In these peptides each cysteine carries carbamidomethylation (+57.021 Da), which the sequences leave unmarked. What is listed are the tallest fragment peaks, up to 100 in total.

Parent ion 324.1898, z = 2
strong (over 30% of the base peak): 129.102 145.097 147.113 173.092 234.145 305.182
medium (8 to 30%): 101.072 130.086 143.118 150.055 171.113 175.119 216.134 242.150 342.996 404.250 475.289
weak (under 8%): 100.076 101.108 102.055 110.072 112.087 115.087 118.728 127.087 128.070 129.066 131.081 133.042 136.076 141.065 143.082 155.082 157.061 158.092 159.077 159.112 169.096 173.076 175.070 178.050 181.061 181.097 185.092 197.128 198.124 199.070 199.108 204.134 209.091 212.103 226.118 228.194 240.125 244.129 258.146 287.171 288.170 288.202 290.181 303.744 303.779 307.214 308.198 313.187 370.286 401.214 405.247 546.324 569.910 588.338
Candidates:
1) TAAVASK [99%]
Calculated mass: 646.3650 Da
Mass error: +0.1 ppm
Matched intensity: 72%
Backbone bonds with an ion: 6 of 6
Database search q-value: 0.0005
Protein: Myosin heavy chain, non-muscle (zip, Q99323)
Residues: 1697-1703
Protein's organism: Drosophila melanogaster
Peak assignments:
imm K	101.11
internal AA-CO	115.09
y1-H2O	129.10
y1-NH3	130.09
internal AS-CO	131.08
internal AS-H2O	141.07
internal AA	143.08
internal AV-CO	143.12
a2	145.10
y1	147.11
b2-H2O	155.08
internal AS	159.08
internal AV	171.11
b2	173.09
a3	216.13
b3-H2O	226.12
y2	234.15
internal AAV	242.15
b3	244.13
internal VAS	258.15
y3-H2O	287.17
y3	305.18
internal AAVA	313.19
y4	404.25
y5	475.29
y6	546.32

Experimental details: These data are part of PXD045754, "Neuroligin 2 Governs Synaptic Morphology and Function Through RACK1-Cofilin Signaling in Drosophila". The biological source of the sample is Drosophila melanogaster. The study asks how Drosophila Neuroligin 2 (DNlg2) controls F-actin assembly at the neuromuscular junction. Mass spectrometry was used to find DNlg2-interacting proteins. One experiment used GFP-Trap pull-down of EGFP-tagged DNlg2 against a GFP-only control. The other used GST pull-downs of the extracellular and intracellular DNlg2 fragments incubated with adult fly head lysate. Sample conditions: extract: affinity pull-down. Cleaved with trypsin. Run on Q Exactive, fragmented with HCD.